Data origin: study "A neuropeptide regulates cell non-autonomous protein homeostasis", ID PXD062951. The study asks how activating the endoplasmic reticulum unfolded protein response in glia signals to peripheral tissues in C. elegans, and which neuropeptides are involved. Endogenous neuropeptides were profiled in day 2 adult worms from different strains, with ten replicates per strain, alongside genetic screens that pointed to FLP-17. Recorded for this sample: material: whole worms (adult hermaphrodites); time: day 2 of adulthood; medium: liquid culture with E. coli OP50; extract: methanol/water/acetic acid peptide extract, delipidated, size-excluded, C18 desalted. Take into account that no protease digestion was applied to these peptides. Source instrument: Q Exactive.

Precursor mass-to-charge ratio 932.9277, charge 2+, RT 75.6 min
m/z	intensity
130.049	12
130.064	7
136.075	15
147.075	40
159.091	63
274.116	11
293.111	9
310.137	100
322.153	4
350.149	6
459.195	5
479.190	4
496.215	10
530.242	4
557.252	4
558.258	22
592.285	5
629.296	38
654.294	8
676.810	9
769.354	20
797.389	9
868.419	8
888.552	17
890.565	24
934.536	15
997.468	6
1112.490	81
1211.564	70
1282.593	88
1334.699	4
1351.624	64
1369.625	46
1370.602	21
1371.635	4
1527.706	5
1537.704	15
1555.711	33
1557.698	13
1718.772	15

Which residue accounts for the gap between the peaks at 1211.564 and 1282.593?
The step is 71.029; alanine (A) has residue mass 71.037 and matches it.

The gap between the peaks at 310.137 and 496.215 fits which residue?
gap=186.078; residue=tryptophan (W); residue mass=186.079

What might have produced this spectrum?
SSFHVAPAAEDVASWYQ (confidence 0.99)

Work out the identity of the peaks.
130.049,y1-NH3
136.075,immonium Y
147.075,y1
159.091,immonium W
274.116,internal SW
293.111,y2-NH3
310.137,y2
322.153,internal WY-CO
350.149,internal WY
459.195,b4
479.190,y3-NH3
496.215,y3
558.258,b5
629.296,b6
769.354,b15-H2O 2+
797.389,b8
868.419,b9
997.468,b10
1112.490,b11
1211.564,b12
1282.593,b13
1351.624,b14-H2O
1369.625,b14
1527.706,a15
1537.704,b15-H2O
1555.711,b15
1718.772,b16

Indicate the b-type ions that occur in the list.
b4, b5, b6, b8, b9, b10, b11, b12, b13, b14, b15 and b16.